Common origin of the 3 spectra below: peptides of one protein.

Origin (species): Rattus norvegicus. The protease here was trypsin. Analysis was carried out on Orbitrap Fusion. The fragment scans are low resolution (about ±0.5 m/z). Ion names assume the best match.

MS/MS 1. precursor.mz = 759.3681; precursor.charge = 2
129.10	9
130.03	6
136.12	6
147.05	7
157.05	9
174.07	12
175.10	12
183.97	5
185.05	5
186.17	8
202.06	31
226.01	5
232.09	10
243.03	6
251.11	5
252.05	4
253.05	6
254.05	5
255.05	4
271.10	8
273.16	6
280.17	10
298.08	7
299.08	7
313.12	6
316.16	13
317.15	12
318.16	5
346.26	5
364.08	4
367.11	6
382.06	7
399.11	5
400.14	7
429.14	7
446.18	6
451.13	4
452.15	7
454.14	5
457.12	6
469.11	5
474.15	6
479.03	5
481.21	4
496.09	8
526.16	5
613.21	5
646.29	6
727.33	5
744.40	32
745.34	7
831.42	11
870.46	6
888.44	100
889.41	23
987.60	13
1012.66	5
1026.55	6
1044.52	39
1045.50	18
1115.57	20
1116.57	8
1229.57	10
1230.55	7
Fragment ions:
  175.10 y1 +R
  232.09 y2 +G
  744.40 y7
  831.42 y8 +S
  888.44 y9 +G
  987.60 y10 +V
  1044.52 y11 +G
  1115.57 y12 +A
  1229.57 y13 +N
  202.06 b2 +NS
  474.15 b5 +SNA
  157.05 y1-18
  429.14 y4-17
  727.33 y7-17
  870.46 y9-18
  1026.55 y11-18
  183.97 b2-18
  271.10 b3-18
  457.12 b5-17
  613.21 b7-17
  174.07 a2
  745.34 y7+i
  889.41 y9+i
  1045.50 y11+i
  1116.57 y12+i
  1230.55 y13+i
Best hit: NSSNAGVGSPSNTIGR [secure, 99%]

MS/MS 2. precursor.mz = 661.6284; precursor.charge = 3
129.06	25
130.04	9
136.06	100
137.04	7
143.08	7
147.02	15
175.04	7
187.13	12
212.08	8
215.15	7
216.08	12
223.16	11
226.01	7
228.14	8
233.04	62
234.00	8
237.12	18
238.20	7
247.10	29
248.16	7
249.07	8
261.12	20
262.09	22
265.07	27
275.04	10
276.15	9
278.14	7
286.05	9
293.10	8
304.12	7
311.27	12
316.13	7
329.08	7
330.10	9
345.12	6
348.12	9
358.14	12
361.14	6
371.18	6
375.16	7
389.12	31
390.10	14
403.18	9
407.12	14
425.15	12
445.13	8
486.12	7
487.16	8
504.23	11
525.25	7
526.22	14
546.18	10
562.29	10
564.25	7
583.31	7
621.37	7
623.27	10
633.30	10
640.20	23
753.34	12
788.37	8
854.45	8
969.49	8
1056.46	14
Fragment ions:
  147.02 y1 +K
  262.09 y2 +D
  425.15 y3 +Y
  526.22 y4 +T
  640.20 y5 +N
  753.34 y6 +I
  854.45 y7 +T
  969.49 y8 +D
  1056.46 y9 +S
  293.10 b2 +EY
  407.12 b3 +N
  504.23 b4 +P
  129.06 y1-18
  623.27 y5-17
  275.04 b2-18
  389.12 b3-18
  486.12 b4-18
  487.16 b4-17
  265.07 a2
  136.06 imm. Y
Best hit: EYNPYPYSDTINTYDK [secure, 99%]

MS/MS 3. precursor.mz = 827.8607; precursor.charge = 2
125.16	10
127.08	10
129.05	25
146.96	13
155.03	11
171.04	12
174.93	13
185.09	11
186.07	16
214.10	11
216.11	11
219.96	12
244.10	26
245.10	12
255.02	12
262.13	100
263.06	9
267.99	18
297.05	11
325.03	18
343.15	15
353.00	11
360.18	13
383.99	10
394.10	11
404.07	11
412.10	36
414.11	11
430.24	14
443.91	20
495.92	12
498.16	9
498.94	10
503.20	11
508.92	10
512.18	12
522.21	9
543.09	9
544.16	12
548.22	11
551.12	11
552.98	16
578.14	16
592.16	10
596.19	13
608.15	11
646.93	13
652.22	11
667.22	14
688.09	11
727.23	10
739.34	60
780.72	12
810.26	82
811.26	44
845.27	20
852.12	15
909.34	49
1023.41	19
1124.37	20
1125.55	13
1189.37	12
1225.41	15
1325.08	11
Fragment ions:
  174.93 y1 +R
  262.13 y2 +S
  551.12 y5 +SSD
  652.22 y6 +T
  739.34 y7 +S
  810.26 y8 +A
  909.34 y9 +V
  1023.41 y10 +N
  512.18 y10^2
  1124.37 y11 +T
  1225.41 y12 +T
  343.15 b4
  430.24 b5 +S
  845.27 b9
  244.10 y2-18
  360.18 y3-17
  267.99 b3-18
  325.03 b4-18
  412.10 b5-18
  171.04 a2
  503.20 a6 or y10-18^2
  811.26 y8+i
  1125.55 y11+i
Best hit: (-17.03)-QSSGSTTNVASTSSDSR [secure, 99%]

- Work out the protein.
  Cytoplasmic linker associated protein 1 (Clasp1, F1LNQ9).